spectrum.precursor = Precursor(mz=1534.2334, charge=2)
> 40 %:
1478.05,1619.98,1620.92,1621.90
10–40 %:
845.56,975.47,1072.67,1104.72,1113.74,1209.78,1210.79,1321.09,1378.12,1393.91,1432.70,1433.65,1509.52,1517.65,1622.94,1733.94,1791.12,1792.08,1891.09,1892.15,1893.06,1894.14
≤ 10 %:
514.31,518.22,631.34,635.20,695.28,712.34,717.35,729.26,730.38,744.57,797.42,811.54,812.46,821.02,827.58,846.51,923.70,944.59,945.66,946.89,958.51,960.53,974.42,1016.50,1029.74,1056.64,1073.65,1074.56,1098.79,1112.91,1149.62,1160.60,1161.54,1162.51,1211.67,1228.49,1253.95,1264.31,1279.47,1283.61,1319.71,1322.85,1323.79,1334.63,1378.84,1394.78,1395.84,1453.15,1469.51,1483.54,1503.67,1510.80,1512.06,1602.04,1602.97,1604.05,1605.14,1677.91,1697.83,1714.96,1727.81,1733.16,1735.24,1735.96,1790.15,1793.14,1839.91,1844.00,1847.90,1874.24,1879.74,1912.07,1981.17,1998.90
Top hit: DAQNNWDFWTGLPEALHQVTILMSDR[Label:13C(6)15N(4)]
Conf.: 99%
Formula: C130[13C]6H201N33[15N]4O42S
Mass error: -0.4 ppm
Explained intensity: 26%
Bonds covered: 14 of 25
Precursor neutral mass: 3066.452 Da
Order taken from the database: D1-W6, D7-W9, P13-E14, M23-R26
Peak annotations:
518.22  y4
631.34  y5
712.34  b6-NH3
729.26  b6
744.57  y6
827.58  y7-H2O
845.56  y7
846.51  y7 isotope
944.59  y8
974.42  b8-NH3
1072.67  y9
1073.65  y9 isotope
1149.62  a9
1160.60  b9-NH3
1161.54  b9-NH3 isotope
1209.78  y10
1210.79  y10 isotope
1322.85  y11
1323.79  y11 isotope
1393.91  y12
1394.78  y12 isotope
1602.04  y14-H2O
1602.97  y14-NH3
1619.98  y14
1714.96  y15-H2O
1727.81  b15-H2O
1733.16  y15
1790.15  y16
1891.09  y17

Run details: Organism(s): Staphylococcus aureus subsp. aureus str. Newman. Experimental condition: strain: Newman; material: cells; medium: chemically defined medium without methionine; treatment: methionine addition after methionine deprivation; dose: 10 mM methionine. Peptides were generated by digestion with trypsin. Expect fragment mass errors of up to 0.5 m/z.